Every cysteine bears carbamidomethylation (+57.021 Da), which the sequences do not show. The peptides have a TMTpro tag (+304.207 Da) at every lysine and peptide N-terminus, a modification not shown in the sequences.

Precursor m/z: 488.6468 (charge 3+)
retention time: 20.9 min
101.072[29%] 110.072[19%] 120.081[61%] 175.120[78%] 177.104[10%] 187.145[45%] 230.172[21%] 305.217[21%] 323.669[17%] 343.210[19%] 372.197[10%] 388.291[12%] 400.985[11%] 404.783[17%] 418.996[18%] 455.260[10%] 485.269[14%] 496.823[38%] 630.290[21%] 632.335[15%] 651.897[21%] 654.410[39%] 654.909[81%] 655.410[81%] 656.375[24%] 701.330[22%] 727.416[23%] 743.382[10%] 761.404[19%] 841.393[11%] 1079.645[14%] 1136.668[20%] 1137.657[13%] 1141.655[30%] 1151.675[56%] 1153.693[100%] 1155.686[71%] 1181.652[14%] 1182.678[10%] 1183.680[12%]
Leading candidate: KAPSPVTR, probability 0.98
Modifications: only the fixed ones
Elemental formula: C53[13C]14H116N14[15N]4O17
Calculated mass: 1462.9117 Da
Mass error: +4.7 ppm
Matched intensity: 18%
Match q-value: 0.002
Source protein: ubiquitinyl hydrolase 1 (Usp31, E9Q6Y8)
Protein positions: 1124-1131
Species: Mus musculus
Measured neutral mass: 1462.919 Da
Interpreted peaks: {"y1": 175.120, "cleaved tag": 305.217, "b2²⁺": 404.783, "y4-NH3": 455.260, "b4²⁺": 496.823, "y6": 656.375, "y7": 727.416}

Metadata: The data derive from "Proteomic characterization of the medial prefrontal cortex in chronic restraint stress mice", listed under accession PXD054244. The sample was taken from Mus musculus. Experimental condition: material: medial prefrontal cortex. Protease used: trypsin. The measurements were made on Orbitrap Fusion Lumos.